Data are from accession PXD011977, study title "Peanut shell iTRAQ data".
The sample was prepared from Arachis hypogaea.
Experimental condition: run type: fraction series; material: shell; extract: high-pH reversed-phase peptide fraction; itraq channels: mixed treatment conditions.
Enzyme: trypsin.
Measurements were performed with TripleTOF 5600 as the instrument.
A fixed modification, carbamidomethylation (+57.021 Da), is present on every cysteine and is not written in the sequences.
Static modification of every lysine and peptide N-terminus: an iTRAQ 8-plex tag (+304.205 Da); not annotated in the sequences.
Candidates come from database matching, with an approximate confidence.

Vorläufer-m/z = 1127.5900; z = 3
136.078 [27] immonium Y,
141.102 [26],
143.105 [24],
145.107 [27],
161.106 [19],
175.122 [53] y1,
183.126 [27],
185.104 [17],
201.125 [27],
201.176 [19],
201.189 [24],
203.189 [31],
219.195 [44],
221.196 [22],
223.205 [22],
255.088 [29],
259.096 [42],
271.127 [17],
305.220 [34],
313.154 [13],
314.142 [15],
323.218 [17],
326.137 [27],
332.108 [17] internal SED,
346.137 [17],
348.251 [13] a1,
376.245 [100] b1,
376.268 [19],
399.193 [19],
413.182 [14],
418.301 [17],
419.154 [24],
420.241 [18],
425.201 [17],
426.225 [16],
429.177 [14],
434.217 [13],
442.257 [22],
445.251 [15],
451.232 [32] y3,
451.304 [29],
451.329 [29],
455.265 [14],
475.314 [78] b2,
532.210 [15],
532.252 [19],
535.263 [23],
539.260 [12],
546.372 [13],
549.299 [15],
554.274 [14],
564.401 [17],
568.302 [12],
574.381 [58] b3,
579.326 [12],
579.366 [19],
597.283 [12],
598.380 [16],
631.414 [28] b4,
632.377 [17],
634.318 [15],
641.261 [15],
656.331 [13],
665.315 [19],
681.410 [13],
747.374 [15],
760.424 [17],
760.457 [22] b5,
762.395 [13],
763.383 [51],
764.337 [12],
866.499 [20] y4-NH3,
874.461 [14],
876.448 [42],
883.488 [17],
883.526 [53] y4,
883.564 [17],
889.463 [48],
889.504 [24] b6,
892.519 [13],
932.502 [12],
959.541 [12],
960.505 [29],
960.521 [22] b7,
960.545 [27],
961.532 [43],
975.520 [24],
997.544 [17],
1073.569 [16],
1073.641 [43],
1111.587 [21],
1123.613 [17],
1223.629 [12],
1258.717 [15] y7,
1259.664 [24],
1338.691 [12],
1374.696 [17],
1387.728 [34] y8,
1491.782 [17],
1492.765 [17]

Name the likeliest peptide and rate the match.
{"AVVGEEALSSEDLLYLEFLDKFER": "99%"}

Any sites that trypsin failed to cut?
1 in total, after K21.

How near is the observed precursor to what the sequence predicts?
The m/z should be 1127.6077 in theory, so the error is -15.7 ppm.

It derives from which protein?
PPC domain-containing protein (Ahy_B04g073551, A0A444ZQT9), residues 446 to 469; it is shared, with other genes numbering 2.